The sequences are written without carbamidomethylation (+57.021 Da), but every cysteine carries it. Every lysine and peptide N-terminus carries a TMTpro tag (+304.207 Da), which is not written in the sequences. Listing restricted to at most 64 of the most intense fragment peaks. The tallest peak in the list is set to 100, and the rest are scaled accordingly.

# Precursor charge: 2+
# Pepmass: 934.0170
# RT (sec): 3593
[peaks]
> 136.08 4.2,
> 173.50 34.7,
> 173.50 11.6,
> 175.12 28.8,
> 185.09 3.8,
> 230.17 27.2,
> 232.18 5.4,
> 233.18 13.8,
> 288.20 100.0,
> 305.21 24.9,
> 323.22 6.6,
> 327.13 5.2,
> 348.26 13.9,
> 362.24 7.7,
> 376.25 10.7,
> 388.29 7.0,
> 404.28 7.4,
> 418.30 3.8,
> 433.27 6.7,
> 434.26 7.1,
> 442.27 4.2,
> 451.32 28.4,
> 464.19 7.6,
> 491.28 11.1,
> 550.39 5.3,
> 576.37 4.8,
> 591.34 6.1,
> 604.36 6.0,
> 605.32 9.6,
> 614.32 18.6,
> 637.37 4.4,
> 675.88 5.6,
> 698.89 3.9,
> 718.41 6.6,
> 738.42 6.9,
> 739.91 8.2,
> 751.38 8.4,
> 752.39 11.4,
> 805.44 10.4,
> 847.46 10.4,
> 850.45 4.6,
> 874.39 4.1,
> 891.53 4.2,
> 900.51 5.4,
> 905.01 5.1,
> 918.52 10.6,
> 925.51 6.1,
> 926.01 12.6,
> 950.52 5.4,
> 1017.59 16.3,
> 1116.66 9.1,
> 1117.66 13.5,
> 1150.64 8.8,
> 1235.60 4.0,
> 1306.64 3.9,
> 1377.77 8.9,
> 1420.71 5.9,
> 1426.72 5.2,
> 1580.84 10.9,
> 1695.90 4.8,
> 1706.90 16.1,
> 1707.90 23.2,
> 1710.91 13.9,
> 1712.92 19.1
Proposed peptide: GENLSLVVHGPGDIR [99%]
Modifications: only the fixed ones | Theoretical neutral mass: 1866.0284 Da | Precursor mass error: -4.8 ppm | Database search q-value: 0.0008 | Order not shown by the fragments: G10-D13
Annotated peaks:
288.20 → y2
175.12 → y1
305.21 → tag ion
614.32 → y6
1017.59 → b7
926.01 → prec-17(2+) 13C
491.28 → b2
918.52 → b6
805.44 → b5
605.32 → b3
1116.66 → b8
751.38 → y7
362.24 → b1
718.41 → b4
925.51 → prec-17(2+)
900.51 → b6-18
327.13 → GPGD internal
850.45 → y8

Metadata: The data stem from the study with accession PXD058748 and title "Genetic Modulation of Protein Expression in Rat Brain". The sample was taken from Rattus norvegicus. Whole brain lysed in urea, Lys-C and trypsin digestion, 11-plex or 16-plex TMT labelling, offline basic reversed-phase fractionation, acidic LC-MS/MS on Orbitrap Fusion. Enzyme: trypsin. Note that the data were acquired on Orbitrap Fusion with HCD fragmentation.